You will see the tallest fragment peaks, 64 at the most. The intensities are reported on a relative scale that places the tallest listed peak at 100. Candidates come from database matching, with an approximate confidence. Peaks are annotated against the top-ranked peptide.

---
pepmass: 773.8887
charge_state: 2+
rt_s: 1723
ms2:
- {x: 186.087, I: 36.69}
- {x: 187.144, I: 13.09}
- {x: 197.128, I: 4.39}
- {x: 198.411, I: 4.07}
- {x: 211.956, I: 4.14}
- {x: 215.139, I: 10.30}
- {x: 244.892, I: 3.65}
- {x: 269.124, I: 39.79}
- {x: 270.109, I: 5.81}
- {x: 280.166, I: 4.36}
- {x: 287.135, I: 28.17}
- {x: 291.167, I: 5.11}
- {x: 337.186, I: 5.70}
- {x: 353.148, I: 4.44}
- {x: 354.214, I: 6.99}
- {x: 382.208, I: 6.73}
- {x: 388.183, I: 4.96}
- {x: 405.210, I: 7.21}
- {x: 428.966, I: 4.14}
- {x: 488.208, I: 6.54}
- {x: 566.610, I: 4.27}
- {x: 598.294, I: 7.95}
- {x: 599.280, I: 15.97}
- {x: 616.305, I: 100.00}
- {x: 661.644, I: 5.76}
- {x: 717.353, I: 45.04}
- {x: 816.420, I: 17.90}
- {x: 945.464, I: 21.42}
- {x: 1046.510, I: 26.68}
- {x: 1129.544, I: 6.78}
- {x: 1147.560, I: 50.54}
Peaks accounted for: 291.167: y3 | 405.210: y4 | 616.305: y6 | 717.353: y7 | 816.420: y8 | 945.464: y9 | 1046.510: y10 | 1147.560: y11 | 186.087: b2 | 287.135: b3 | 388.183: y4-NH3 | 598.294: y6-H2O | 599.280: y6-NH3 | 1129.544: y11-H2O | 269.124: b3-H2O | 270.109: b3-NH3 | 382.208: b4-H2O | 187.144: int. TI-CO | 197.128: int. TI-H2O | 215.139: int. TI
Assignment: GQTITTEVTPNNSGK - 99%
Modified residues: none
Intensity explained: 89%
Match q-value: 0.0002
Protein's organism: Chlorobaculum tepidum
Observed mass: 1545.763 Da
Order not fixed by the main ion series: G1-Q2, P10-N11, S13-K15

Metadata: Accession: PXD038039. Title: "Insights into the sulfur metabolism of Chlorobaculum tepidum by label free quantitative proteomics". Species of origin: Chlorobaculum tepidum TLS. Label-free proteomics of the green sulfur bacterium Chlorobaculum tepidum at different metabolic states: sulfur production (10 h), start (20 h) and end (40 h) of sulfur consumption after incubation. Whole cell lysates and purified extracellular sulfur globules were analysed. The sample: material: extracellular sulfur globules; time: 40 hours post incubation. Proteins were digested with trypsin. For these spectra the fragmentation method was HCD.